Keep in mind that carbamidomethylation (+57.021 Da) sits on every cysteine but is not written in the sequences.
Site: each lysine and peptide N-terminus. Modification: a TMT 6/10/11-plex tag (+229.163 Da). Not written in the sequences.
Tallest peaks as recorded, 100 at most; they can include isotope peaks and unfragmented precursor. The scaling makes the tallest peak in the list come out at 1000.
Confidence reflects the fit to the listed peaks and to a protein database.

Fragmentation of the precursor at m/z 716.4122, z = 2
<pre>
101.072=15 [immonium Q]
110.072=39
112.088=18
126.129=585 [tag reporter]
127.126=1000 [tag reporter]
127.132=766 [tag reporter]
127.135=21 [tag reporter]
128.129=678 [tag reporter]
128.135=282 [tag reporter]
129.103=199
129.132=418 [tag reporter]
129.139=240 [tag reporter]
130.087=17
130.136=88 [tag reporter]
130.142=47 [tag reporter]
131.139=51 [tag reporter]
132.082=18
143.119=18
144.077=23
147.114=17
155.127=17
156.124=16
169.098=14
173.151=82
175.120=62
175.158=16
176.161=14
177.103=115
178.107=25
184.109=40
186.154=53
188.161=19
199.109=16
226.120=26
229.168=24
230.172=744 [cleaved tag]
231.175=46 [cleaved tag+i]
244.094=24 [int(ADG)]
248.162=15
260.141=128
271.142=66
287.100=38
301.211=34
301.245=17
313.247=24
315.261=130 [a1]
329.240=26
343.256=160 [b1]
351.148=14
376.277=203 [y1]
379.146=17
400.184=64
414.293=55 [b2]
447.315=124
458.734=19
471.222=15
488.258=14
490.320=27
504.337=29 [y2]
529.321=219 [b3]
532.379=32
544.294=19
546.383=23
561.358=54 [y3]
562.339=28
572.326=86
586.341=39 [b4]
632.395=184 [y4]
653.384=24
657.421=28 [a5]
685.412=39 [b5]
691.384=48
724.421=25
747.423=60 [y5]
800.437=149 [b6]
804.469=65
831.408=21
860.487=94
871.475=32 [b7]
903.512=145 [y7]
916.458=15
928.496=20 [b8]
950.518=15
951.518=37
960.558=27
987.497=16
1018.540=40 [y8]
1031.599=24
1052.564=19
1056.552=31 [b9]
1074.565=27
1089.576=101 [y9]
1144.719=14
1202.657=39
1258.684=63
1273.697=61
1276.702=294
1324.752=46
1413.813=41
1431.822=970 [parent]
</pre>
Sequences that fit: {"IADGVDAGQK": "99%"}
Molecular formula: C56[13C]8H108N14[15N]2O20; Theoretical neutral mass: 1430.8135 Da; Share of listed intensity explained: 74%; Backbone bonds with an ion: 9 of 9; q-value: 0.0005; Taxon: Cupriavidus necator

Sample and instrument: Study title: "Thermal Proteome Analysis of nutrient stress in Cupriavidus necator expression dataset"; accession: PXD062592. Organism(s): Cupriavidus necator H16. Conditions of this sample: strain: H16; material: cells. For digestion, trypsin was used. What were the spectra measured on? Q Exactive. The peak lists were processed by MaxQuant, which moves fragments of known charge to their 1+ m/z.